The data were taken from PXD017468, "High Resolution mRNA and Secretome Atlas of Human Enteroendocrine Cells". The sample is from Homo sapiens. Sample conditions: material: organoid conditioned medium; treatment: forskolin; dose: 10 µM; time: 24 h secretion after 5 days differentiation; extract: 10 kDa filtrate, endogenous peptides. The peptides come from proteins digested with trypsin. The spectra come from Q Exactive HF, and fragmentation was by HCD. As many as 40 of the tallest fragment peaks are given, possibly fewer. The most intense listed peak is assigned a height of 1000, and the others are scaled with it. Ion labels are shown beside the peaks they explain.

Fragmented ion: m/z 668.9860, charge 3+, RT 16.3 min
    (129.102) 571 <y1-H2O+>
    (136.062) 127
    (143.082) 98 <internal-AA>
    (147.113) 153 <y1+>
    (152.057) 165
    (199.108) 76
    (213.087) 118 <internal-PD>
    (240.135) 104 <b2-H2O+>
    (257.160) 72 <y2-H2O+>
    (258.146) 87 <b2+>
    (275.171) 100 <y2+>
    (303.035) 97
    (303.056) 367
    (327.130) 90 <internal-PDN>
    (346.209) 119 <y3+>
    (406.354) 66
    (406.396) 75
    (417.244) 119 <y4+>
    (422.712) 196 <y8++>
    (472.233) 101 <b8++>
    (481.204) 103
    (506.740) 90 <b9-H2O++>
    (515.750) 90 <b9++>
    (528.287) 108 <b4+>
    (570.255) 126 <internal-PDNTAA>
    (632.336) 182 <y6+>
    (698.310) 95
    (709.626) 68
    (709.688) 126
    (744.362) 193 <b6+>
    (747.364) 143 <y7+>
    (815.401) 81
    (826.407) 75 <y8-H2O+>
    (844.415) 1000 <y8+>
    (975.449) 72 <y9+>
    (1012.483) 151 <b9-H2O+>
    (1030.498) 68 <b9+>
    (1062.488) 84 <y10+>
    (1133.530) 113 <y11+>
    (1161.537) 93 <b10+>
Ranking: {"KERNTDQASMPDNTAAQK": "99%"}
Molecular formula: C79H133N27O32S
Monoisotopic mass: 2003.9331 Da
Error: +1.5 ppm
Bond coverage: 13 of 17
Residues whose order the peaks leave open: K1-E2, R3-N4, T5-D6, N13-T14